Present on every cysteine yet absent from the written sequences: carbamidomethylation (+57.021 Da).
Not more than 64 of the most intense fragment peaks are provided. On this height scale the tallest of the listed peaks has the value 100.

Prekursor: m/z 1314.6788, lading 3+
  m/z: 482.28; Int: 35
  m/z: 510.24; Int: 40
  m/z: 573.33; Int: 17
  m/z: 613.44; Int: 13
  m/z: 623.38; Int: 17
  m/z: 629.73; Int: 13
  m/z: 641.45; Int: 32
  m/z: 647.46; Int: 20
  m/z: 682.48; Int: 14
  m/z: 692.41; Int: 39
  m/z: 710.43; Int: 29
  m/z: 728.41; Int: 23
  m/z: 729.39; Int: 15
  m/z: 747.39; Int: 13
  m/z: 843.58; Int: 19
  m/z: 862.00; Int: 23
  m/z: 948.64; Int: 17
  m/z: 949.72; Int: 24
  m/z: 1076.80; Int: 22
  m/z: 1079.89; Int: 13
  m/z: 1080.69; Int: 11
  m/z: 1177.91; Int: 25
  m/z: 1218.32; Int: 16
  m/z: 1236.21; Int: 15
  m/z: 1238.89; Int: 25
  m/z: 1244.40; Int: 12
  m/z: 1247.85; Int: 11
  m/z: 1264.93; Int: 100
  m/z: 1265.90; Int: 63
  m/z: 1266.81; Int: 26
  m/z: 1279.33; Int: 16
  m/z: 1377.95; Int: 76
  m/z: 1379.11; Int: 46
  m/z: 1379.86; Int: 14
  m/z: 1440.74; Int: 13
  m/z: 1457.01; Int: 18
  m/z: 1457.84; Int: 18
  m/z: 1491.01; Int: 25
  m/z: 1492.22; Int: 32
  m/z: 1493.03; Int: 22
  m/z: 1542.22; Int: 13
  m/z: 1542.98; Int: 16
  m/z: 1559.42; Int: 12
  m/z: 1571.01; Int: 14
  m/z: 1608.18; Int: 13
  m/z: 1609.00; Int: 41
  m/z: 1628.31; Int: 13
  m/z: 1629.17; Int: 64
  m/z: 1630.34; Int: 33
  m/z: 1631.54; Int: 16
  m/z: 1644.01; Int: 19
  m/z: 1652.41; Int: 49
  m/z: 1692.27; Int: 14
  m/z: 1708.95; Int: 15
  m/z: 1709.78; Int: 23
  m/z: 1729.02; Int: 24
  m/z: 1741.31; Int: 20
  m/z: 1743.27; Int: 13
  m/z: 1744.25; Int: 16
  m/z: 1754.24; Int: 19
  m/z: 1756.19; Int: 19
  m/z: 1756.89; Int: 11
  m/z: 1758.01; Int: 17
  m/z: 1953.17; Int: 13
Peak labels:
b5-H2O 510.24
a6 613.44
b6-H2O 623.38
b6 641.45
y5 647.46
b7-H2O 710.43
b7 728.41
y7-H2O 843.58
y8 948.64
y9 1076.80
y10 1177.91
y11-NH3 1247.85
y11 1264.93
y11 M+1 1265.90
y12 1377.95
y12 M+1 1379.11
b14-NH3 1457.84
y13 1491.01
y27++ 1559.42
y28++ 1608.18
y14 1628.31
y15 1741.31
b16-NH3 1756.89
Proposed sequence: EGFGHLSPTGNTEFWLGNEKIHLISTQSTIPYVLR
How sure: 0.90
Other candidates: none
Molecular formula: C180H273N47O53 | Calculated monoisotopic mass: 3941.0112 Da | Error: +0.9 ppm | Explained intensity: 43% | Bonds covered: 12 of 34 | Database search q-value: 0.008 | Measured neutral mass: 3941.015 Da

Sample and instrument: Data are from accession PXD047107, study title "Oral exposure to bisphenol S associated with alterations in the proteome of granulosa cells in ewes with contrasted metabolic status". The sample was obtained from Ovis aries. Recorded for this sample: strain: Ile-de-France; material: granulosa cells from preovulatory follicles; fraction: gel band 3. The proteins had been digested by trypsin. Recorded on LTQ Orbitrap Velos. Expect fragment mass errors of up to 0.5 m/z.